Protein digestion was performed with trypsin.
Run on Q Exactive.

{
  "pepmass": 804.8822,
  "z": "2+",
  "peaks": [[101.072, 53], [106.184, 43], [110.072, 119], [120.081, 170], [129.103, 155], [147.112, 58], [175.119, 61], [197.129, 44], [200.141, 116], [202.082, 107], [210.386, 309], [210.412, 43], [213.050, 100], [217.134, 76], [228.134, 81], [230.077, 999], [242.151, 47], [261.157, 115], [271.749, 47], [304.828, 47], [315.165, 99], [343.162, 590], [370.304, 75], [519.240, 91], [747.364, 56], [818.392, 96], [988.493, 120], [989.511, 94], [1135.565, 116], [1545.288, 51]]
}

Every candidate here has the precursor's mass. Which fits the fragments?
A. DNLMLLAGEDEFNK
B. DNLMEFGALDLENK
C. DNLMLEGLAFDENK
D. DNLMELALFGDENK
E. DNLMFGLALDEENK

Option E, DNLMFGLALDEENK.

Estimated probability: 0.99
Fragment matches: 230.077 -> b2, 343.162 -> b3, 120.081 -> Imm-F, 129.103 -> y1-H2O, 988.493 -> y9, 200.141 -> int. NL-CO, 1135.565 -> y10, 261.157 -> y2, 202.082 -> a2, 213.050 -> b2-NH3, 315.165 -> a3, 818.392 -> y7, 519.240 -> y4, 228.134 -> int. NL, 147.112 -> y1, 747.364 -> y6, 242.151 -> int. GLA